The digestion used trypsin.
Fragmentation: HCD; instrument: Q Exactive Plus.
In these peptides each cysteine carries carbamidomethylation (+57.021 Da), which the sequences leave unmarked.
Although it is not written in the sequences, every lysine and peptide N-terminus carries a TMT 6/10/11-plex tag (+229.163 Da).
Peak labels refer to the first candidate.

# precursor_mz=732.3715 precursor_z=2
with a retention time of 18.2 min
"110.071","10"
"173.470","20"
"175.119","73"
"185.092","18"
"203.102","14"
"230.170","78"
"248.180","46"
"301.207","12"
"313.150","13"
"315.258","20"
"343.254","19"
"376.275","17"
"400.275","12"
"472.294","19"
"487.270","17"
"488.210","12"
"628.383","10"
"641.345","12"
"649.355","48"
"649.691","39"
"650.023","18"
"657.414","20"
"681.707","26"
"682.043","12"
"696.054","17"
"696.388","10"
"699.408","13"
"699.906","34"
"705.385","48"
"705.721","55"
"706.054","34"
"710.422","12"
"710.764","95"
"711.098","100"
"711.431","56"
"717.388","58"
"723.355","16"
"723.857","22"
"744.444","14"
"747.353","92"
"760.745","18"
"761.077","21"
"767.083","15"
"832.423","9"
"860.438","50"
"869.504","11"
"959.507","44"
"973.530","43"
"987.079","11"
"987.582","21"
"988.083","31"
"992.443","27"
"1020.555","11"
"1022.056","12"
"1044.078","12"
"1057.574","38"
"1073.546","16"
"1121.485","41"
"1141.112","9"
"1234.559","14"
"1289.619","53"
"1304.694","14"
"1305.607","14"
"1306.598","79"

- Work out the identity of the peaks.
  175.119 → y1
717.388 → y6
832.423 → y7
992.443 → y8
1121.485 → y9
343.254 → b1
472.294 → b2
747.353 → b4
860.438 → b5
959.507 → b6
1073.546 → b7
1289.619 → b9
488.210 → y4-NH3
315.258 → a1
723.857 → precursor-NH3^2+
230.170 → whole tag

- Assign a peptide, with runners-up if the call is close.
  IECDIVNTDR, 0.99